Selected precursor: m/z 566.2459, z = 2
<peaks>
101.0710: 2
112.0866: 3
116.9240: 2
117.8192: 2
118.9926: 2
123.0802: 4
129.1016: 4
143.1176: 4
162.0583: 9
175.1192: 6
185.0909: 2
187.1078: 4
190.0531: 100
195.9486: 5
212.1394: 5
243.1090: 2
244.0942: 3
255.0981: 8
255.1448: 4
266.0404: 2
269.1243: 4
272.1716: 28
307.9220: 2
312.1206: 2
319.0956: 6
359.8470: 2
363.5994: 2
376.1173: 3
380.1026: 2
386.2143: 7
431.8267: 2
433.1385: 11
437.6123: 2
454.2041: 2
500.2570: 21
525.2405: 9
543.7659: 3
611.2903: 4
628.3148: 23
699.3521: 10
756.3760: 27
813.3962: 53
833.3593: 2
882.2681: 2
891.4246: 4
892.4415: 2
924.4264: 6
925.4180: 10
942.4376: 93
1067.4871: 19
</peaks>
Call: (+42.01)-M(+15.99)EGGAQNNPR - 0.99
PTMs: acetylation on the N-terminus and oxidation on M1; Formula: C43H70N16O18S; Monoisotopic mass: 1130.4775 Da; Mass error: -0.2 ppm; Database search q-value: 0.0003; Residues whose order the peaks leave open: none
Fragment annotation: 190.0531 b1 | 942.4376 y9 | 813.3962 y8 | 272.1716 y2 | 756.3760 y7 | 628.3148 y5 | 500.2570 y4 | 433.1385 b4 | 925.4180 y9-17 | 699.3521 y6 | 162.0583 a1 | 255.0981 b2-64 | 386.2143 y3 | 175.1192 y1 | 319.0956 b2 | 924.4264 y9-18 | 255.1448 y2-17 | 611.2903 y5-17 | 244.0942 internal EGG | 112.0866 imm R-17 | 376.1173 b3 | 312.1206 b3-64 | 101.0710 imm Q | 243.1090 internal QN | 454.2041 internal QNNP

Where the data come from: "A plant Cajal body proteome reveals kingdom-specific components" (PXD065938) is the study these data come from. The sample was sourced from Nicotiana benthamiana. Sample details: material: leaf nuclear fractions and isolated Cajal bodies; extract: fluorescence-activated sorted nuclei and particles, crosslink reversed; method: label-free, Orbitrap Exploris 480, top20 HCD; pooled peak list. Peptides were generated by digestion with trypsin. Fragment peaks have been charge-reduced to 1+ wherever their charge could be determined.